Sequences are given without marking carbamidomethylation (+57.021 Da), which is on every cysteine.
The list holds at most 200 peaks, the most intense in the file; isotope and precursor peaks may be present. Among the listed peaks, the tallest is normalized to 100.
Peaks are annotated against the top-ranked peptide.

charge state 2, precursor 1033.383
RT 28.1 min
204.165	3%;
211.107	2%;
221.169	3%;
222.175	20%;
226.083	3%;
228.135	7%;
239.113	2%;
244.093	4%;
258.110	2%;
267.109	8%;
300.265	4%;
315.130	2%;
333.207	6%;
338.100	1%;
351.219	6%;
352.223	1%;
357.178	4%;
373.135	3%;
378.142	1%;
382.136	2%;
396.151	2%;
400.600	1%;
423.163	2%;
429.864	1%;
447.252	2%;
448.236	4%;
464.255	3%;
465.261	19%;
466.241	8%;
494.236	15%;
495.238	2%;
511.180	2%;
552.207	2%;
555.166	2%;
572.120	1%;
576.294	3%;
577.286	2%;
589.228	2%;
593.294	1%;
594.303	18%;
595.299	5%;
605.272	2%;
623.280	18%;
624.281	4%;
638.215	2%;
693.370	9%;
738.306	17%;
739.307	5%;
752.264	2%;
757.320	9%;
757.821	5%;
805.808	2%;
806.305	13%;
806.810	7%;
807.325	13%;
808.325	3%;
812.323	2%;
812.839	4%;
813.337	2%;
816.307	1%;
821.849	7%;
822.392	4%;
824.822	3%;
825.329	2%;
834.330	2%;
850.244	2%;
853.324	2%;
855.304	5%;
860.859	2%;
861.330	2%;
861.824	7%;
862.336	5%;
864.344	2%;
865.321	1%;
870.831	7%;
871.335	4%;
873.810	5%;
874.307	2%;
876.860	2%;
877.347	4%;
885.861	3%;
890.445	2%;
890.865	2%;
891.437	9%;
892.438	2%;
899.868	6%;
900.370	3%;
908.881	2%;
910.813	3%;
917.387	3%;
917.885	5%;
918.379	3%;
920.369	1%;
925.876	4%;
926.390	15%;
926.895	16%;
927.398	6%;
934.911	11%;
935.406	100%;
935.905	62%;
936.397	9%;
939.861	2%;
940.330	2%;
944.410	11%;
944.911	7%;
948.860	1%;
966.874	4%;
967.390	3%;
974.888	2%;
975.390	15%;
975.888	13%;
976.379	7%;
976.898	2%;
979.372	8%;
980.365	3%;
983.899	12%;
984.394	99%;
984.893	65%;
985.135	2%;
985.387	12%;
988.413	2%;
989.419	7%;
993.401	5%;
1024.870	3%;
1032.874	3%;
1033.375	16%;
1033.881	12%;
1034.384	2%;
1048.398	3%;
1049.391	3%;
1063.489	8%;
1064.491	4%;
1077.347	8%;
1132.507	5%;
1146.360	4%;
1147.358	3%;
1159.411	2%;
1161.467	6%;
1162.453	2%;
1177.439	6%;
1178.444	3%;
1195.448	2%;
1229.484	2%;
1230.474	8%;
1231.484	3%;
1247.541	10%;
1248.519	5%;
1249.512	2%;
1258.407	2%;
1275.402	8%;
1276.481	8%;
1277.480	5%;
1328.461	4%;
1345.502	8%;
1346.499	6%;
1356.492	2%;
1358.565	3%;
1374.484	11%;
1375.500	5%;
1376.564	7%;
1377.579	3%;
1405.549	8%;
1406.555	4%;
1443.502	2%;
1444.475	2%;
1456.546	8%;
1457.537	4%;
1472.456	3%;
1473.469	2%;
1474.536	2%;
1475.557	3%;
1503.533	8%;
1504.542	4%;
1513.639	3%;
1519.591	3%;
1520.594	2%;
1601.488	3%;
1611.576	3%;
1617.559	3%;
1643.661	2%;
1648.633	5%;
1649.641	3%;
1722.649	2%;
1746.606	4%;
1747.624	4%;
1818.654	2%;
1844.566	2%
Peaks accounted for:
y2: 222.175
y3: 351.219
y4: 465.261
y5: 594.303
y6: 693.370
y8: 989.419
y10: 1161.467
y11: 1328.461
y12: 1443.502
y14^2: 855.304
b2: 228.135
b3: 357.178
b4: 494.236
b5: 623.280
b6: 738.306
b9: 1077.347
b12: 1472.456
b13: 1601.488
b15: 1844.566
y2-H2O: 204.165
y3-H2O: 333.207
y4-H2O: 447.252
y4-NH3: 448.236
y5-H2O: 576.294
y5-NH3: 577.286
y8-H3PO4: 891.437
y10-H3PO4: 1063.489
y11-H3PO4: 1230.474
y12-H3PO4: 1345.502
y13-H3PO4: 1474.536
y14-H3PO4^2: 806.305
y15-H3PO4^2: 870.831
y15-H2O^2: 910.813
b2-NH3: 211.107
b5-H2O: 605.272
b7-H3PO4: 807.325
b8-H3PO4: 864.344
b9-H3PO4: 979.372
b10-H3PO4: 1146.360
b11-H3PO4: 1275.402
b11-H3PO4^2: 638.215
b12-H3PO4: 1374.484
b13-H3PO4: 1503.533
b13-H3PO4^2: 752.264
b14-H3PO4: 1617.559
b15-H3PO4: 1746.606
b15-H3PO4^2: 873.810
a4: 466.241
a12: 1444.475
precursor-H3PO4^2: 984.394
precursor-NH3^2: 1024.870
int(EN-H2O): 226.083
int(EH-CO): 239.113
int(EN): 244.093
int(QE): 258.110
int(EH): 267.109
int(NEA): 315.130
int(ENE): 373.135
int(EHE-H2O): 378.142
int(HED): 382.136
int(EHE): 396.151
int(EHED): 511.180
y3+i: 352.223
b4+i: 495.238
b5+i: 624.281
b6+i: 739.307
y14-H3PO4^2+i: 806.810
b7-H3PO4+i: 808.325
y15-H3PO4^2+i: 871.335
b15-H3PO4^2+i: 874.307
y8-H3PO4+i: 892.438
precursor-H3PO4^2+i: 984.893
precursor-H3PO4^2+2i: 985.387
y10-H3PO4+i: 1064.491
b10-H3PO4+i: 1147.358
y11-H3PO4+i: 1231.484
y12-H3PO4+i: 1346.499
b12+i: 1473.469
b13-H3PO4+i: 1504.542
b15-H3PO4+i: 1747.624
Suggested sequence: VQEHEDS(ph)GDS(ph)EVENEAK(+4) (confident)
Mods: phosphorylation on S7, phosphorylation on S10 and a SILAC label on K17 | Chemical formula: C75H114[2H]4N22O42P2 | Theoretical neutral mass: 2064.7500 Da | Bonds covered: 12 of 16 | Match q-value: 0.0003 | Protein: U3 small nucleolar RNA-associated protein 18 homolog (UTP18, Q9Y5J1) | Position in protein: 115-131 | Organism: Homo sapiens | Order not shown by the fragments: V1-Q2, G8-D9, S10-E11, A16-K17

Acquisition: Sample from Homo sapiens. Experimental condition: strain: Jurkat (CD22BBz CAR clone) co-incubated with NALM6; material: cells; time: 15 min co-incubation; extract: phosphopeptides (TiO2 and Fe-NTA enrichment); fraction: high pH fraction 5. The peptides come from proteins digested with trypsin. Instrument: Q Exactive HF-X, HCD.